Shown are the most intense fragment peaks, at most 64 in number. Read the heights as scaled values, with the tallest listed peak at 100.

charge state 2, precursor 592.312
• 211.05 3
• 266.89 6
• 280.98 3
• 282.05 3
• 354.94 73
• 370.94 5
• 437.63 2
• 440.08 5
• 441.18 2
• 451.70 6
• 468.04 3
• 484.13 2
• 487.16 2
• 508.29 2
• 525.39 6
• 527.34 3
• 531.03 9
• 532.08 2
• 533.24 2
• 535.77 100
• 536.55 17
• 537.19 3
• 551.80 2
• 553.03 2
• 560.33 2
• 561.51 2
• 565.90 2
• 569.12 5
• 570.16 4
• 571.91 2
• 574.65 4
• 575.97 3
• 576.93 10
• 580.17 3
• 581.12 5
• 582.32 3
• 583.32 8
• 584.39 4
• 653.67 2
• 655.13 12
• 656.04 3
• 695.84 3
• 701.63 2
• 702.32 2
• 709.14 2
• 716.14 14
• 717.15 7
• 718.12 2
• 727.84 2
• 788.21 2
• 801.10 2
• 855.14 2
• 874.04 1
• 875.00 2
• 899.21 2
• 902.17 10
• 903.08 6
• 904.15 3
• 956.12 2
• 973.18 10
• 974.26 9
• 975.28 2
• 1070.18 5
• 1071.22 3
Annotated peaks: 569.12: y5, 902.17: y7, 451.70: y7++, 973.18: y8, 487.16: y8++, 535.77: y9++, 211.05: b2, 282.05: b3, 440.08: a4, 716.14: y6 or b6, 903.08: y7 isotope
Peptide call: IPAWFTFSSK (99%)
Modifications: none | Monoisotopic mass: 1182.6073 Da | Explained intensity: 38% | Backbone bonds with an ion: 4 of 9 | Neutral mass: 1182.609 Da | Order taken from the database: W4-F5, T6-K10

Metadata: Proteins were proteolysed with trypsin. MS/MS fragmentation: CID. The fragment scans are low resolution (about ±0.5 m/z).